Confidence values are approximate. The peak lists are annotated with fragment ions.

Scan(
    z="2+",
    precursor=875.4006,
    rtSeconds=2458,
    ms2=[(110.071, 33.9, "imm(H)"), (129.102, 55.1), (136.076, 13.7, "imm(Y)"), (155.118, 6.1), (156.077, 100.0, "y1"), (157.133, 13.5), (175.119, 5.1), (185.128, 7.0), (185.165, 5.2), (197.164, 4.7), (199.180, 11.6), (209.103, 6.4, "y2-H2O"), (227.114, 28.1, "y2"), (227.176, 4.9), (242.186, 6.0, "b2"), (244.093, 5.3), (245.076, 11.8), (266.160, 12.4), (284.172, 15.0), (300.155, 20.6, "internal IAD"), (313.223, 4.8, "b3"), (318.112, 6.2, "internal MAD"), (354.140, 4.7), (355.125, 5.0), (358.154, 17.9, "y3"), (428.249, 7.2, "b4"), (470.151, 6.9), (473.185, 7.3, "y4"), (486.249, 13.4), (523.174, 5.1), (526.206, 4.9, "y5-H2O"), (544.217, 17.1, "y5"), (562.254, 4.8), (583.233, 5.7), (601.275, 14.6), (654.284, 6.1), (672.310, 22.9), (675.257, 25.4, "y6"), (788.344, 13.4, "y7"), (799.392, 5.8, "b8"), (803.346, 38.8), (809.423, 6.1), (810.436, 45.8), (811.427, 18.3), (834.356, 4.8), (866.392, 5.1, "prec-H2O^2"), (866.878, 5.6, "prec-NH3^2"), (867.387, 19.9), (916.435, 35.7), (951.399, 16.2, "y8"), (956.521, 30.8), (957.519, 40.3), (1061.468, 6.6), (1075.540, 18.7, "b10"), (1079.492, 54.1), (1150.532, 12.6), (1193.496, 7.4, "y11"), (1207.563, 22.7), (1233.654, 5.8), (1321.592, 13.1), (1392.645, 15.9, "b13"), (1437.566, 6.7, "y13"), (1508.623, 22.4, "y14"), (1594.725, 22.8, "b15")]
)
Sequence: KIADENGAYLMADMAH
How sure: 99%
Lower-ranked matches: none in contention
PTMs: none
Formula: C74H116N20O25S2
Calculated monoisotopic mass: 1748.7862 Da
Error: +0.3 ppm
Bonds covered: 12 of 15
Protein: Serine hydroxymethyltransferase, cytosolic (SHMT1, P34896)
Position in protein: 216-231
Organism: Homo sapiens
Measured neutral mass: 1748.787 Da

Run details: Source organism: Homo sapiens. Dissociation method: HCD.